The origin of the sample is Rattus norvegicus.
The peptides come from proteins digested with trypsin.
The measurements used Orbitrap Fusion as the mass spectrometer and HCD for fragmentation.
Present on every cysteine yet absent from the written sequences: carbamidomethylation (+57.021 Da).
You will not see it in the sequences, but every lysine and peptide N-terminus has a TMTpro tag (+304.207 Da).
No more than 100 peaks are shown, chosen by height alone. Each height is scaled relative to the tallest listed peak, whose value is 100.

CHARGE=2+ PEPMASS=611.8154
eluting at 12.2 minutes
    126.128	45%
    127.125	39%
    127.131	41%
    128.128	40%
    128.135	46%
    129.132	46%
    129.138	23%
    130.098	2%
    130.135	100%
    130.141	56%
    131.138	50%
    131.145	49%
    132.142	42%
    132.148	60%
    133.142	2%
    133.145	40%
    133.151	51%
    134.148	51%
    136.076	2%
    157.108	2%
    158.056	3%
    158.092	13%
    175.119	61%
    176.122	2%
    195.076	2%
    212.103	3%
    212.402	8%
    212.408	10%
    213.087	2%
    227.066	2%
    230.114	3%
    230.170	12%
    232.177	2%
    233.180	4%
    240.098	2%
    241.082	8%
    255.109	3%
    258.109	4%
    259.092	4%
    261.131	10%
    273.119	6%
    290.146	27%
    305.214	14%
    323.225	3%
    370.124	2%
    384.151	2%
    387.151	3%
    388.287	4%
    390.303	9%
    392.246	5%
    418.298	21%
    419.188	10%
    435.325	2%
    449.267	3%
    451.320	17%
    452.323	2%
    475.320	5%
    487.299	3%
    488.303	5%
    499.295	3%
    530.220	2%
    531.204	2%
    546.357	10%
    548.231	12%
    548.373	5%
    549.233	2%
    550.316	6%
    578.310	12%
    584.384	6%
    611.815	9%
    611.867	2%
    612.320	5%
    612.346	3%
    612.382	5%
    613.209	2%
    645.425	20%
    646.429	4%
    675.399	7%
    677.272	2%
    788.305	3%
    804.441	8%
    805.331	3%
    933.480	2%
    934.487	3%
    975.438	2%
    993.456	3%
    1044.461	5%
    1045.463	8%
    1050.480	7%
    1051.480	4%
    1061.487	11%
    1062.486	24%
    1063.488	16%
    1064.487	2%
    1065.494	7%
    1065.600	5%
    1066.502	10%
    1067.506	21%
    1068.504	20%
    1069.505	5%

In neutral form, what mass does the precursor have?
It is 1221.616 Da, since (m/z − 1.00728) × 2 gives that value.

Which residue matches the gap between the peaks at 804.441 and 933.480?
Spacing 129.039 -> glutamate (E), residue mass 129.043.

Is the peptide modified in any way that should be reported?
No, nothing to report.

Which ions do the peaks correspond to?
y1 175.119
y2 290.146
y3 419.188
y4 548.231
y5 677.272
y6 805.331
b1 418.298
b2 546.357
b3 675.399
b4 804.441
b5 933.480
y1-H2O 157.108
y1-NH3 158.092
y2-NH3 273.119
y4-H2O 530.220
y4-NH3 531.204
y6-NH3 788.305
a1 390.303
p²⁺ 611.815
QEE internal 387.151
tag ion 305.214
reporter 126.128
reporter 127.125
reporter 127.131
reporter 128.128
reporter 128.135
reporter 129.132
reporter 129.138
reporter 130.135
reporter 130.141
reporter 131.138
reporter 131.145
reporter 132.142
reporter 132.148
reporter 133.142
reporter 133.145
reporter 133.151
reporter 134.148
y1 M+1 176.122
y4 M+1 549.233
p²⁺ M+1 612.320

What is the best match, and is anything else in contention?
#1 LQEEEDR - 99%

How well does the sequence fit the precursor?
The calculated m/z comes out at 611.8154, for an error of +0.1 ppm.

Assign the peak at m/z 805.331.
That's y6 at m/z 805.331, in other words the last 6 residues (QEEEDR), charge 1+.

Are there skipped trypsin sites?
No site was missed.

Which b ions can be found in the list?
b1, b2, b3, b4 and b5.